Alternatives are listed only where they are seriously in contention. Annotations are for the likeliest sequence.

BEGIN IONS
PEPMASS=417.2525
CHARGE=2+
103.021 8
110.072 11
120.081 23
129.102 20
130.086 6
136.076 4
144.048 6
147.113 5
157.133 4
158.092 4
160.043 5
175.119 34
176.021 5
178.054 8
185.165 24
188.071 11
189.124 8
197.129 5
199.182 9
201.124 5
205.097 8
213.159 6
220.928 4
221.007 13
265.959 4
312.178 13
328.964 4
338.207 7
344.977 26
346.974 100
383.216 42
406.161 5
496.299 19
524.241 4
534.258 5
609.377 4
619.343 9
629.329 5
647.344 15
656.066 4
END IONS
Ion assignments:
383.216 y3
175.119 y1
496.299 y4
312.178 y2
110.072 imm. H
338.207 b3
197.129 a2
158.092 y1-NH3
609.377 y5
Candidates, best first:
1. [-17.0265]-QLLLAHR (99%)
Molecular formula: C38H64N12O9
Theoretical neutral mass: 832.4919 Da
Bond coverage: 5 of 6
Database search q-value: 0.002
Neutral mass: 832.490 Da
Stretches of unproven order: Q1-L2

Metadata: Cleaved with trypsin. Acquisition was done on Orbitrap Fusion. Where isotope peaks gave a fragment's charge, it was converted to its singly charged m/z.